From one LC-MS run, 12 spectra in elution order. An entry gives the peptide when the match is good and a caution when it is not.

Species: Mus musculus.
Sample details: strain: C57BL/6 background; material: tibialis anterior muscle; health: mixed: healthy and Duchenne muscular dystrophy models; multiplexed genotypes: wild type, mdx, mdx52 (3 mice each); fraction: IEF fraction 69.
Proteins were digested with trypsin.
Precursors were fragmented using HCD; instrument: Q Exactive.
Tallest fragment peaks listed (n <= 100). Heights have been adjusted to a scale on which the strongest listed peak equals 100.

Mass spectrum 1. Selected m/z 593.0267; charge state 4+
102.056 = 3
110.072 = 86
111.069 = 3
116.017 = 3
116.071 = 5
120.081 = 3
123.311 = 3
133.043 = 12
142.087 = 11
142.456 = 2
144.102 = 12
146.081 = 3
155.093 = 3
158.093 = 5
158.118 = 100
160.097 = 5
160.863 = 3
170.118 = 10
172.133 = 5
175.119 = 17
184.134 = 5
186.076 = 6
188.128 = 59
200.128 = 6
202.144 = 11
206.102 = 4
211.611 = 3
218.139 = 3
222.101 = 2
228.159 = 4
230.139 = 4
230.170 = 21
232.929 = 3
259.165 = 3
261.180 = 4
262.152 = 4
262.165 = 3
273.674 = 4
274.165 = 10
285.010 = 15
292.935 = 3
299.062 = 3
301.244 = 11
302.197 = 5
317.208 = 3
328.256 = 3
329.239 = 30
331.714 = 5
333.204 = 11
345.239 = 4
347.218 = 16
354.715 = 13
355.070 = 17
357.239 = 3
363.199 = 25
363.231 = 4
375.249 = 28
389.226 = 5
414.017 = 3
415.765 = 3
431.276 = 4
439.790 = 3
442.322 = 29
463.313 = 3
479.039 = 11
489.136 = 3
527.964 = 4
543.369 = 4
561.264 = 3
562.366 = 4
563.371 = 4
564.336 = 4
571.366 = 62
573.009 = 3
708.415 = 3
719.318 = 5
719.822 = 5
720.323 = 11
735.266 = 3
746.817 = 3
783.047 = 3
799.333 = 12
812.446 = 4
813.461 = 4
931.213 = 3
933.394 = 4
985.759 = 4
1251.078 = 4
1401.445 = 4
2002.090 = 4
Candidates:
1) [+229.1629]-VIEHC[+57.0215]SNFREENM[+15.9949]DTSR (confidence 90%)
Modified residues: a TMT 6/10/11-plex tag on the N-terminus, carbamidomethylation on C5 and oxidation on M13
Precursor mass error: +1.6 ppm
Intensity explained: 38%
Species: Mus musculus
Interpreted peaks: 102.06 imm. E, 110.07 imm. H, 120.08 imm. F, 133.04 imm. C(cam), 158.09 y1-NH3, 175.12 y1, 230.17 whole tag, 262.15 y2, 301.24 a1, 329.24 b1, 354.72 b4^2, 363.20 y3, 442.32 b2, 543.37 a3, 561.26 y5-CH4SO, 571.37 b3, 933.39 y8-CH4SO

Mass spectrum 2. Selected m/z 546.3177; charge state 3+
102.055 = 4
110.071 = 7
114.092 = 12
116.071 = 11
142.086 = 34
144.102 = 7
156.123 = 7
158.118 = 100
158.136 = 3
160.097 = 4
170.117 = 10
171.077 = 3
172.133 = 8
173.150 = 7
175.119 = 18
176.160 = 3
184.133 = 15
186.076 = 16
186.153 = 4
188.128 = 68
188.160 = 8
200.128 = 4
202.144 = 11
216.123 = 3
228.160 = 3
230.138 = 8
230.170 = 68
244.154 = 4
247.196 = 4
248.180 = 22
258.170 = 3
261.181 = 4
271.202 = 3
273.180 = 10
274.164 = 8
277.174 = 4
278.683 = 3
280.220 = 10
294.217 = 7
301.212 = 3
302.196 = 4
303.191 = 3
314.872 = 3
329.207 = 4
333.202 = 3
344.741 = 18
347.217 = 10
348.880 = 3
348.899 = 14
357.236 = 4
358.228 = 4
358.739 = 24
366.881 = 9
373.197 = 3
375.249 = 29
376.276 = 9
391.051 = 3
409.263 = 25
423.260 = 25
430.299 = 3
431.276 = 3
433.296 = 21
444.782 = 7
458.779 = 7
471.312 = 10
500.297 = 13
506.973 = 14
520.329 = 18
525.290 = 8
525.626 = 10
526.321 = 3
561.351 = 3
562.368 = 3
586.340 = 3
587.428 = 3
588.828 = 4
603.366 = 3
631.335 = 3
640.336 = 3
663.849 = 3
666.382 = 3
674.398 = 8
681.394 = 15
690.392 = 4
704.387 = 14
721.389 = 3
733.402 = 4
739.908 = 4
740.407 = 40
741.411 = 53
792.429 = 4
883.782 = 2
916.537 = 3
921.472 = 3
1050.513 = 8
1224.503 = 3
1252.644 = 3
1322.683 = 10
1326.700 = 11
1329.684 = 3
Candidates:
1) [+229.1629]-K[+229.1629]EAEESEK[+229.1629] (confidence 75%)
2) [+229.1629]-K[+229.1629]EEAESEK[+229.1629] (confidence 5%)
Interpreted peaks, taking the likeliest candidate: 102.06 imm. E, 230.17 whole tag, 244.15 y2-H2O^2, 294.22 b1^2, 358.74 b2^2, 376.28 y1, 458.78 b4^2, 587.43 b1, 631.34 b7^2, 721.39 y4, 921.47 y6, 1050.51 y7

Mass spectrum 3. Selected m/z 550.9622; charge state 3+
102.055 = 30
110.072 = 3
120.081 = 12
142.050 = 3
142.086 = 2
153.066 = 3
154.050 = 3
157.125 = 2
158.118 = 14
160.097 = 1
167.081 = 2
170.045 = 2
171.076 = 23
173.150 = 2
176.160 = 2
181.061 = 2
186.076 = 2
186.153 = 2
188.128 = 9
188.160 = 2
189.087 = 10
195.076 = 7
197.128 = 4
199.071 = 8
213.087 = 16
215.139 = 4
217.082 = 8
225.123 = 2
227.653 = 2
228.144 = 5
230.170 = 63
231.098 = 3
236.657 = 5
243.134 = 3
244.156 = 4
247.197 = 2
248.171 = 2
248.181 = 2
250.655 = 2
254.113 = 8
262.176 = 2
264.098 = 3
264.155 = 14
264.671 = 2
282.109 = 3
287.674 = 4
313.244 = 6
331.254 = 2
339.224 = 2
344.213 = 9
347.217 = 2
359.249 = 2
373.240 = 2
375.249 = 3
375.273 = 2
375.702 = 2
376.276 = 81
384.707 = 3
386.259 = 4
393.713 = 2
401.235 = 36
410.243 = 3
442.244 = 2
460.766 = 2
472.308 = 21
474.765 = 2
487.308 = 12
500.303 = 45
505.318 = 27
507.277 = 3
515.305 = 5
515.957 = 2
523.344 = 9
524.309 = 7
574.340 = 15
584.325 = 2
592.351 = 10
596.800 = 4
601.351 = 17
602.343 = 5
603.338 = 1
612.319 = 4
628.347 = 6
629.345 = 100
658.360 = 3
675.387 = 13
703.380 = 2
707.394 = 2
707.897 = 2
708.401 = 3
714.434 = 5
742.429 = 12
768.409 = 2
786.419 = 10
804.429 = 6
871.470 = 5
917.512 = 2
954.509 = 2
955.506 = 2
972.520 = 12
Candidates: not identified

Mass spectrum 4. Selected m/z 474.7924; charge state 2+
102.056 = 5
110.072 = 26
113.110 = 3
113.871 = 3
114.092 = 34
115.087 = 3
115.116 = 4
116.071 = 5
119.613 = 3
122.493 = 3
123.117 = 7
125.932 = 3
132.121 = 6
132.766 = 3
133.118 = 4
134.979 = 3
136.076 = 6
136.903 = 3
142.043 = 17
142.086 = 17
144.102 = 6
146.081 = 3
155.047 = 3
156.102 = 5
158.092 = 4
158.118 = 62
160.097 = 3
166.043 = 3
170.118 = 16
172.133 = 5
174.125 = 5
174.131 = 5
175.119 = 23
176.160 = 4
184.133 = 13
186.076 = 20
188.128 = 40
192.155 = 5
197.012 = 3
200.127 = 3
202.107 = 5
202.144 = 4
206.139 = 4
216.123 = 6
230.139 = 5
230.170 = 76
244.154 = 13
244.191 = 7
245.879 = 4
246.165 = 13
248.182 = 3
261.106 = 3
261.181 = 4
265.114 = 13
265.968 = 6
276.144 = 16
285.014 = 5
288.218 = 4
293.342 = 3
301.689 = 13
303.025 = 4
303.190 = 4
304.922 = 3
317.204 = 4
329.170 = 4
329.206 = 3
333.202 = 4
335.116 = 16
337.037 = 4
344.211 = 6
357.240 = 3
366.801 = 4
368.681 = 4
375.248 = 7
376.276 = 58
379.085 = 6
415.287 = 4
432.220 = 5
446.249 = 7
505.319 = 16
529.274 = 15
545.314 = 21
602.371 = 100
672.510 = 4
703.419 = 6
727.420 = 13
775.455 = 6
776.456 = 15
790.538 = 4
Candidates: no reliable match

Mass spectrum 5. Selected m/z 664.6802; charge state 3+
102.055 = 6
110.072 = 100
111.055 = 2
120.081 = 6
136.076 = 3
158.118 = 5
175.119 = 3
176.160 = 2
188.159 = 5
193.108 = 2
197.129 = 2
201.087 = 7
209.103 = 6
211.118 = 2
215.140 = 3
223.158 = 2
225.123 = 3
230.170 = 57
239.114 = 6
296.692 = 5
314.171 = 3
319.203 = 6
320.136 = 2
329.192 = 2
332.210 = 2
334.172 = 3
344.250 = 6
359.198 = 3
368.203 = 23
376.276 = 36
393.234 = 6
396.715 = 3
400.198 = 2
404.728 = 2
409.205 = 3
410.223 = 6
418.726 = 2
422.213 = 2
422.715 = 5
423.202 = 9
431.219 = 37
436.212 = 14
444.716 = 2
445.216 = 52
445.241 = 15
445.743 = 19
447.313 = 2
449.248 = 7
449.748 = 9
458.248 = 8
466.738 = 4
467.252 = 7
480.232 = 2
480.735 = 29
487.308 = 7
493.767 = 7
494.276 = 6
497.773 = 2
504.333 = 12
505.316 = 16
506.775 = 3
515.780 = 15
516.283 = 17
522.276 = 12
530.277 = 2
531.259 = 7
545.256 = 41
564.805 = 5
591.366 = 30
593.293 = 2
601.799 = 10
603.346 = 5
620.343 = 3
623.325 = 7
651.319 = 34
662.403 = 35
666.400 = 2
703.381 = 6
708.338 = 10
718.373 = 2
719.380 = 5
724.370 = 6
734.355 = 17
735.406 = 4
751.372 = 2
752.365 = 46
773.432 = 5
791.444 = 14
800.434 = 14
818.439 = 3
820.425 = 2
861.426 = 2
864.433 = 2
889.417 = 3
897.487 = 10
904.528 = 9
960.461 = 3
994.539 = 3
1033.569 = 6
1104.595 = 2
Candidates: unknown

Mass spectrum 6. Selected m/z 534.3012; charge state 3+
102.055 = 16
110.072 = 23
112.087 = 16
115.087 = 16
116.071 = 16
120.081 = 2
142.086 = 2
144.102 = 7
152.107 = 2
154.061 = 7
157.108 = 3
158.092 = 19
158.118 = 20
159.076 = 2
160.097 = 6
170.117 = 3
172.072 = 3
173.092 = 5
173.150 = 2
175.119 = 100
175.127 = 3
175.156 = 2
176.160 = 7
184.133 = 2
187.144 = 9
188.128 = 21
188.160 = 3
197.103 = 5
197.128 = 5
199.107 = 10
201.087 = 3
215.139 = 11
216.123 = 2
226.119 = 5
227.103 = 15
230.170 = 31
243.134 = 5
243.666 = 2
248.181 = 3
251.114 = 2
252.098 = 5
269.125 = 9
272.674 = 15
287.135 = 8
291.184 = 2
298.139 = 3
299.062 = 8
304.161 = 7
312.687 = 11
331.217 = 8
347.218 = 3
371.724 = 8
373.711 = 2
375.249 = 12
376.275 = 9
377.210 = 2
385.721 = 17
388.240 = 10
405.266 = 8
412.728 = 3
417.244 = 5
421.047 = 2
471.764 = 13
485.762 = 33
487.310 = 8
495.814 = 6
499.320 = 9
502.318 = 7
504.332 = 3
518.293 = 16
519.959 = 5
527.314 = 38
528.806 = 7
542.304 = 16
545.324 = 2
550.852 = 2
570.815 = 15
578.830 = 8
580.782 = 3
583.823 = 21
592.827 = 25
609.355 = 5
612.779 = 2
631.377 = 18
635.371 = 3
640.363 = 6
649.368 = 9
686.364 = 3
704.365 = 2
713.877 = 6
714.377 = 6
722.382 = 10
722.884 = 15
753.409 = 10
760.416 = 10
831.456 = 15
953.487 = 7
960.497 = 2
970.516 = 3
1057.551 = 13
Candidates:
1) [+229.1629]-TGRPEAELTLER (confidence 99%)
Modified residues: a TMT 6/10/11-plex tag on the N-terminus
Precursor mass error: +2.2 ppm
Intensity explained: 61%
Species: Mus musculus
Interpreted peaks: 102.06 imm. E, 112.09 imm. R-NH3, 157.11 y1-H2O, 158.09 y1-NH3, 173.09 int EA-CO, 175.12 y1, 187.14 int LT-CO, 197.13 int LT-H2O, 199.11 int PE-CO, 201.09 int EA, 215.14 int LT, 227.10 int PE, 230.17 whole tag, 243.13 int EL, 272.67 b3^2, 287.14 y2-NH3, 298.14 int PEA, 304.16 y2, 312.69 b4-NH3^2, 331.22 b1, 377.21 b5-NH3^2, 385.72 b5^2, 388.24 b2, 412.73 b6-NH3^2, 417.24 y3, 485.76 b7^2, 518.29 y4, 527.31 b3-NH3, 542.30 b8^2, 583.82 b9-H2O^2, 592.83 b9^2, 631.38 y5, 640.36 b10-H2O^2, 649.37 b10^2, 753.41 b5-NH3, 760.42 y6, 831.46 y7, 953.49 b7-NH3, 960.50 y8, 970.52 b7, 1057.55 y9

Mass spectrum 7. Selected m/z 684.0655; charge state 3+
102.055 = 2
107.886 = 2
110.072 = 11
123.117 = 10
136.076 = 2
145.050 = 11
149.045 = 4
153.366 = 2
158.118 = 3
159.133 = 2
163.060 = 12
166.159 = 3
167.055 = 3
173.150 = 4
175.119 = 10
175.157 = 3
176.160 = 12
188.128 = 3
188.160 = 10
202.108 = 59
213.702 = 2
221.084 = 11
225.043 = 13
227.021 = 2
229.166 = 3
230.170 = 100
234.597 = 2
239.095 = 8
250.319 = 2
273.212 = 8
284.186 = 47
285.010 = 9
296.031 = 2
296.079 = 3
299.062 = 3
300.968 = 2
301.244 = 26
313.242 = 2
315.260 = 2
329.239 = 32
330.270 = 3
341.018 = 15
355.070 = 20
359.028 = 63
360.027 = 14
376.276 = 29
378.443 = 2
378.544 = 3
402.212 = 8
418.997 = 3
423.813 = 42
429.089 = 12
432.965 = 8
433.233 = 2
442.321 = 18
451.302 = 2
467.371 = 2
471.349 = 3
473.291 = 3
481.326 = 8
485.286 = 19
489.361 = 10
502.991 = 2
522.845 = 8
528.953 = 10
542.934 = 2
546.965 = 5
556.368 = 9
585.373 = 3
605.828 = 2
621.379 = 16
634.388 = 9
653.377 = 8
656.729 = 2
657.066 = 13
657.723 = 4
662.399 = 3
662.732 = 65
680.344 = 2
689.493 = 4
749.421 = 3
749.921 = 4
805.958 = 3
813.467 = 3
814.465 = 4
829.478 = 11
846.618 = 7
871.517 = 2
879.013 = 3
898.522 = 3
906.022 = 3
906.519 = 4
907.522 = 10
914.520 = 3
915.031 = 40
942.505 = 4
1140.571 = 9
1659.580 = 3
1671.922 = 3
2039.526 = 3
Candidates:
1) [+229.1629]-VLNQEEM[+15.9949]DK[+229.1629]IK[+229.1629] (confidence 99%)
Modified residues: a TMT 6/10/11-plex tag on the N-terminus, oxidation on M7, a TMT 6/10/11-plex tag on K9 and a TMT 6/10/11-plex tag on K11
Precursor mass error: -0.1 ppm
Intensity explained: 36%
Species: Mus musculus
Interpreted peaks: 102.06 imm. E, 230.17 whole tag, 301.24 a1, 329.24 b1, 376.28 y1, 423.81 y3^2, 442.32 b2, 471.35 y2-H2O, 481.33 y4^2, 489.36 y2, 556.37 b3, 662.73 precursor-CH4SO^3, 813.47 b5, 846.62 y3, 914.52 a6, 942.51 b6, 1140.57 b8-CH4SO

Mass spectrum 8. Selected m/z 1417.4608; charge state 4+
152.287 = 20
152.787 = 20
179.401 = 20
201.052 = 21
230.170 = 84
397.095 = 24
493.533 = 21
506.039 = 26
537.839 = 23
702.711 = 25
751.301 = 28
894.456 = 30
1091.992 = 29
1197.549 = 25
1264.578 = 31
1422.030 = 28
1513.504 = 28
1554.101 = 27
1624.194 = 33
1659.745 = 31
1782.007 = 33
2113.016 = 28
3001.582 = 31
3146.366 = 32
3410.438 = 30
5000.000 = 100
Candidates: unidentified

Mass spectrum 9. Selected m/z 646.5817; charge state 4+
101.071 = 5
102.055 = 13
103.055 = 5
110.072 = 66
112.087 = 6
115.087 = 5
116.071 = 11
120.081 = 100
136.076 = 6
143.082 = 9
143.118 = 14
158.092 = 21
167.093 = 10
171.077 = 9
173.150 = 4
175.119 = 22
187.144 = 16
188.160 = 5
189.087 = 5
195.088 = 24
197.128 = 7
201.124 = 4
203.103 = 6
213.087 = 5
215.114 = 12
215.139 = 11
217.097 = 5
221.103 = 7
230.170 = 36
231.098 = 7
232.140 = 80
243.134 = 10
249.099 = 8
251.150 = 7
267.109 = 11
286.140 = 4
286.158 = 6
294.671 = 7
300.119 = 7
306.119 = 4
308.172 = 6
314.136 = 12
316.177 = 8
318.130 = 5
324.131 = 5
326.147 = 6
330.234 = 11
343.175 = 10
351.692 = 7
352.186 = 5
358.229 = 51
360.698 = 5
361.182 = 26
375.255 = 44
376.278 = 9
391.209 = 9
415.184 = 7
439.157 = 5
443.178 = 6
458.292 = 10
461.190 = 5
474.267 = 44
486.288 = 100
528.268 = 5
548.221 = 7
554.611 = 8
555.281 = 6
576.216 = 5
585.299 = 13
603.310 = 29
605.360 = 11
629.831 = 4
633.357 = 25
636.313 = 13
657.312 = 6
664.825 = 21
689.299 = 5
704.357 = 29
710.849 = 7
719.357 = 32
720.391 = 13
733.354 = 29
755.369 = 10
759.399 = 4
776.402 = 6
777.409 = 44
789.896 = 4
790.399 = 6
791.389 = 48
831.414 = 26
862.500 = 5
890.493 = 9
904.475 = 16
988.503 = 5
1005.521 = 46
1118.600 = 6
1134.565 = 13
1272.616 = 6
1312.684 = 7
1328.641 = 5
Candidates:
1) [+229.1629]-QQFSGIDEHGHLTISTELEGR (confidence 99%)
Modified residues: a TMT 6/10/11-plex tag on the N-terminus
Precursor mass error: +1.9 ppm
Intensity explained: 80%
Species: Mus musculus
Interpreted peaks: 101.07 imm. Q, 102.06 imm. E, 110.07 imm. H, 112.09 imm. R-NH3, 120.08 imm. F, 158.09 y1-NH3, 167.09 int HG-CO, 171.08 int ST-H2O, 175.12 y1, 187.14 int LT-CO, 189.09 int ST, 195.09 int HG, 197.13 int LT-H2O, 201.12 int IS, 203.10 int TE-CO, 213.09 int TE-H2O, 215.11 y2-NH3, 215.14 int LT, 230.17 whole tag, 231.10 int TE, 232.14 y2, 243.13 int EL, 249.10 int EH-H2O, 251.15 int HL, 267.11 int EH, 286.14 int GID, 300.12 int STE-H2O, 306.12 int EHG-H2O, 308.17 int GHL, 318.13 int STE, 324.13 int EHG, 330.23 a1, 343.18 y3-H2O, 358.23 b1, 361.18 y3, 415.18 int GIDE, 439.16 int DEHG, 458.29 a2, 461.19 int EHGH, 474.27 y4, 486.29 b2, 585.30 y5-H2O, 603.31 y5, 605.36 a3, 633.36 b3, 636.31 b9^2, 664.83 b10^2, 704.36 y6, 720.39 b4, 733.35 b11^2, 759.40 b5-H2O, 777.41 b5, 789.90 b12^2, 790.40 b12^2 13C, 791.39 y7, 831.41 b13-H2O^2, 862.50 a6, 890.49 b6, 904.48 y8, 1005.52 b7, 1118.60 y10, 1134.57 b8, 1312.68 y12, 1328.64 b10

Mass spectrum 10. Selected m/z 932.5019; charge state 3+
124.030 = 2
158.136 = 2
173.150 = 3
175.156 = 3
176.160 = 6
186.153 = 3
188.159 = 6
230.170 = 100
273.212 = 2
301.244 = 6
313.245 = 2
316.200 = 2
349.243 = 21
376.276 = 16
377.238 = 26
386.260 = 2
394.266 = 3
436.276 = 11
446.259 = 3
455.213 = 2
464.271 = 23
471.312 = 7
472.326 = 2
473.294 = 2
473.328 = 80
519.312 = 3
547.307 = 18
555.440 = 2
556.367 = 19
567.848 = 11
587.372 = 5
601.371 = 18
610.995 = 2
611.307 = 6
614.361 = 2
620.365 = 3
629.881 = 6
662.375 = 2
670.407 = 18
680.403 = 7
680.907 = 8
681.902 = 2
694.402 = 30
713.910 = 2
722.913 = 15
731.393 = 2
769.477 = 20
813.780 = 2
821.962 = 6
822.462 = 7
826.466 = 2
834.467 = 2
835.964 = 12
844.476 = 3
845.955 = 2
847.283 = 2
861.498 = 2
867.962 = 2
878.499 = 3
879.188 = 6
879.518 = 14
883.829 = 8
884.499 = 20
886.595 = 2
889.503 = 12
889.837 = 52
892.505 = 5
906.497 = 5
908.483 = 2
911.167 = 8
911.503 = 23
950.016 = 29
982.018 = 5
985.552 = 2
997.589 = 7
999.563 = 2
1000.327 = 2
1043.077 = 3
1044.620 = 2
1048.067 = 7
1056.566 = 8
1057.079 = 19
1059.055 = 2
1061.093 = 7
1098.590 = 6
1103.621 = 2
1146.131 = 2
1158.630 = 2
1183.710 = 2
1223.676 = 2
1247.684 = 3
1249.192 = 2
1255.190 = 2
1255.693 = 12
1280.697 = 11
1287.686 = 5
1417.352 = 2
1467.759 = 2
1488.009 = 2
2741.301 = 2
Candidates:
1) [+229.1629]-FSM[+15.9949]PSLK[+229.1629]GEGPELDVNM[+15.9949]PK[+229.1629] (confidence 99%)
Modified residues: a TMT 6/10/11-plex tag on the N-terminus, oxidation on M3, a TMT 6/10/11-plex tag on K7, oxidation on M17 and a TMT 6/10/11-plex tag on K19
Precursor mass error: -0.5 ppm
Intensity explained: 48%
Species: Mus musculus
Interpreted peaks: 230.17 whole tag, 349.24 a1, 376.28 y1, 377.24 b1, 436.28 a2, 446.26 b2-H2O, 455.21 int PELD, 464.27 b2, 473.33 y2, 547.31 b3-CH4SO, 556.37 y3-CH4SO, 611.31 b3, 620.37 y3, 670.41 y4-CH4SO, 731.39 b5-CH4SO, 769.48 y5-CH4SO, 844.48 b6-CH4SO, 867.96 b12^2, 908.48 b6, 911.17 precursor-CH4SO^3, 911.50 precursor-CH4SO^3 13C, 982.02 b14^2, 997.59 y7-CH4SO, 1287.69 y9

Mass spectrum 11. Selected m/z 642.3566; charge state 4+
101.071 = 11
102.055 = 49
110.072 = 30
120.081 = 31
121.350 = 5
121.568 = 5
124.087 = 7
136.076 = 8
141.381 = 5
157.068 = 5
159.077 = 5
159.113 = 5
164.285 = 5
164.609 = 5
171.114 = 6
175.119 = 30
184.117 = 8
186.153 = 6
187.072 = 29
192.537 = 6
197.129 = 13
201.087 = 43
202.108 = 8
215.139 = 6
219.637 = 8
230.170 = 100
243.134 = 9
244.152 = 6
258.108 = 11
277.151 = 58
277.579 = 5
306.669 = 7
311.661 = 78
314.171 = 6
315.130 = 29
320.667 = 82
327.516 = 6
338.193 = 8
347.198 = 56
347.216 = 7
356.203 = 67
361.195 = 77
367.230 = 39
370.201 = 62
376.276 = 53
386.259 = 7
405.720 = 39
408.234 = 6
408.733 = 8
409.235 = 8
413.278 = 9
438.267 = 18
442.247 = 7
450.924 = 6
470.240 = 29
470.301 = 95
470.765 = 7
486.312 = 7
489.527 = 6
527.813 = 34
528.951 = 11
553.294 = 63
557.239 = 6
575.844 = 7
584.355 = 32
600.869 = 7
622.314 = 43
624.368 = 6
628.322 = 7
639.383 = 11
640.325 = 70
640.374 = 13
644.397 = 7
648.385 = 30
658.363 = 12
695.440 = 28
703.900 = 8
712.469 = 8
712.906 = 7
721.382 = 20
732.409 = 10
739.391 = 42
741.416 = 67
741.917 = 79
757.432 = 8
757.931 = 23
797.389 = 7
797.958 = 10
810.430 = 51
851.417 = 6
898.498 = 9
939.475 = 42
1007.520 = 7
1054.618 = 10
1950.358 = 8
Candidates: none found

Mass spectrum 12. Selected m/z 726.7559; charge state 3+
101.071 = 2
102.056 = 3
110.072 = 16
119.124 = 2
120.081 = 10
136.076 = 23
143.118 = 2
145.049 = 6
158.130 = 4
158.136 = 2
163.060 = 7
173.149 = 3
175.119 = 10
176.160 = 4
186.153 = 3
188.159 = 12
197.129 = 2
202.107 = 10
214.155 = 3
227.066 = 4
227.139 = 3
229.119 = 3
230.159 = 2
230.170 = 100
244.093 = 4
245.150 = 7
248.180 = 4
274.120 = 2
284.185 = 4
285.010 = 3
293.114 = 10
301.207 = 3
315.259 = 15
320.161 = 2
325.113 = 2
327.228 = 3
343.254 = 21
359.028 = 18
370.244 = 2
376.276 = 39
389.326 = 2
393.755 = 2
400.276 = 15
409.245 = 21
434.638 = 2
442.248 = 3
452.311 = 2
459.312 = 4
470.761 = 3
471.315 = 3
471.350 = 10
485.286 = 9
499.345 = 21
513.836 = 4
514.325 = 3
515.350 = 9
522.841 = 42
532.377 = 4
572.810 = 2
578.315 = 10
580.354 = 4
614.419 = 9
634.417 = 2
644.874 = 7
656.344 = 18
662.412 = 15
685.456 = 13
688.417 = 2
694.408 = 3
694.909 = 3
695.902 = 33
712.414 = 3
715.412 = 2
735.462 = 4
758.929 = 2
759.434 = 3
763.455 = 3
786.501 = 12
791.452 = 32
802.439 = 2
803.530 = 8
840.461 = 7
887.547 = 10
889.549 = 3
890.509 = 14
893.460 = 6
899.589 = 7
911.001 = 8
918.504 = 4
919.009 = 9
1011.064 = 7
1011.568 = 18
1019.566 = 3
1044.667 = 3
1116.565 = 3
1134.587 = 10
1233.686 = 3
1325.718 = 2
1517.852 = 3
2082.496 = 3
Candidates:
1) [+229.1629]-LGVYEVEDQLTAVRK[+229.1629] (confidence 99%)
Modified residues: a TMT 6/10/11-plex tag on the N-terminus and a TMT 6/10/11-plex tag on K15
Precursor mass error: -0.1 ppm
Intensity explained: 58%
Species: Mus musculus
Interpreted peaks: 101.07 imm. Q, 102.06 imm. E, 136.08 imm. Y, 229.12 int EV, 230.17 whole tag, 244.09 int DQ, 293.11 int YE, 315.26 a1, 320.16 int GVY, 343.25 b1, 376.28 y1, 393.76 y5-NH3^2, 400.28 b2, 471.35 a3, 499.35 b3, 513.84 y7-H2O^2, 514.33 y7-NH3^2, 515.35 y2-NH3, 522.84 y7^2, 532.38 y2, 580.35 y8^2, 614.42 y3-NH3, 634.42 a4, 644.87 y9^2, 662.41 b4, 685.46 y4-NH3, 694.41 y10^2, 694.91 y10^2 13C, 758.93 y11^2, 759.43 y11^2 13C, 763.46 a5, 786.50 y5-NH3, 791.45 b5, 803.53 y5, 840.46 y12^2, 899.59 y6-NH3, 918.50 y14^2, 919.01 y14^2 13C, 1019.57 b7, 1044.67 y7, 1134.59 b8